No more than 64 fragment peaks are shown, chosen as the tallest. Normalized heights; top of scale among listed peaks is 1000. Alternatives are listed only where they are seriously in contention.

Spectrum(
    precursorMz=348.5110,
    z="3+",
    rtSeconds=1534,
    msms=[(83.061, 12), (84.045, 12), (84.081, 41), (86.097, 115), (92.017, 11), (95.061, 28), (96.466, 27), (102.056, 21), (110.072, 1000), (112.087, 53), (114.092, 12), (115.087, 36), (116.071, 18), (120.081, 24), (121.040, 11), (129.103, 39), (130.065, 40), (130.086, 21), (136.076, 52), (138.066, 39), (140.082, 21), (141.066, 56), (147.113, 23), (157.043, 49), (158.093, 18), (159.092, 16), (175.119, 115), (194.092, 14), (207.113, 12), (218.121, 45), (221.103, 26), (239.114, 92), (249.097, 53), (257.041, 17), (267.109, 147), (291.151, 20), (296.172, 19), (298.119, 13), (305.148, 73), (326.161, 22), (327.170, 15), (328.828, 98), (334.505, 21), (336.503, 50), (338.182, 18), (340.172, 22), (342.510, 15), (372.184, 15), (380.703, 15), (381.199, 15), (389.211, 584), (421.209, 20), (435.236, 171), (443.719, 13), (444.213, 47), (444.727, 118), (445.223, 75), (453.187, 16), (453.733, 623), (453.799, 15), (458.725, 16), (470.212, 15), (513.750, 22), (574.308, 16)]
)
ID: HEWRPYR
How sure: 0.99
Modified residues: none
Molecular formula: C48H66N16O11
Precursor error: +1.4 ppm
Intensity explained: 75%
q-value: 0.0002
Protein's organism: Pristionchus pacificus
Order taken from the database: none
Marked peaks: 110.072 -> imm. H | 453.733 -> y6++ | 389.211 -> y5++ | 435.236 -> y3+ | 267.109 -> b2+ | 444.727 -> y6-H2O++ | 175.119 -> y1+ | 239.114 -> a2+ | 445.223 -> y6-NH3++ | 305.148 -> b4++ | 112.087 -> imm. R-NH3 | 249.097 -> b2-H2O+ | 136.076 -> imm. Y | 218.121 -> y3++ | 102.056 -> imm. E | 296.172 -> y4++ | 338.182 -> y2+ | 158.093 -> y1-NH3+ | 574.308 -> y4-NH3+ | 159.092 -> imm. W | 453.187 -> b3+ | 342.510 -> prec-H2O+++ | 380.703 -> y5-NH3++ | 84.045 -> imm. E-H2O

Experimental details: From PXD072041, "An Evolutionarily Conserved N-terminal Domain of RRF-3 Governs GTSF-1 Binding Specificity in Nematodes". Species in the dataset: Caenorhabditis briggsae and Pristionchus pacificus. Sample conditions: material: whole animals (gravid adults); genotype: wild type; treatment: IgG control (rabbit IgG); time: adult; extract: immunoprecipitation. Protein cleavage by trypsin. Spectra were recorded on Q Exactive Plus using HCD fragmentation.